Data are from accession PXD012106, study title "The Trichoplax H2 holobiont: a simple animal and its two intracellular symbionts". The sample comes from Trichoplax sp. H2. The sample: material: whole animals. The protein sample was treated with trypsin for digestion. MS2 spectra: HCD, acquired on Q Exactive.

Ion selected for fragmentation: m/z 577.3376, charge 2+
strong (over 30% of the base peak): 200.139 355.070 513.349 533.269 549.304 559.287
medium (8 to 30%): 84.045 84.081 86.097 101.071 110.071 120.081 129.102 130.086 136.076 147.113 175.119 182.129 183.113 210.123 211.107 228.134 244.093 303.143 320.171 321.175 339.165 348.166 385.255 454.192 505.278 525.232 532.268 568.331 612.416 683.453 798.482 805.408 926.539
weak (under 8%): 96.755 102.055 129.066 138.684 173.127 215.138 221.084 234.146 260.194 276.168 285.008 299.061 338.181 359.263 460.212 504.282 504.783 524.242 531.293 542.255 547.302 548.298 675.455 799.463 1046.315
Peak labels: 147.113: y1 +K, 513.349: y4 +PLR, 612.416: y5 +V, 683.453: y6 +A, 798.482: y7 +D, 926.539: y8 +Q, 228.134: b2 +QV, 542.255: b5 +QDA, 504.282: b9^2, 129.102: y1-18, 130.086: y1-17, 210.123: b2-18, 211.107: b2-17, 338.181: b3-18, 339.165: b3-17, 454.192: b4-17, 524.242: b5-18, 525.232: b5-17, 101.071: a1, 200.139: a2, 568.331: parent-18^2, 84.045: immonium Q-17, 84.081: immonium K-17, 86.097: immonium L/I, 504.783: b9^2 M+1
Putative IDs: {"QVQDAVPLRK": "99%"}
Modifications: none; Formula: C50H88N16O15; Precursor mass error: -0.7 ppm; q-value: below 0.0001; Order not fixed by the main ion series: Q1-V2, P7-R9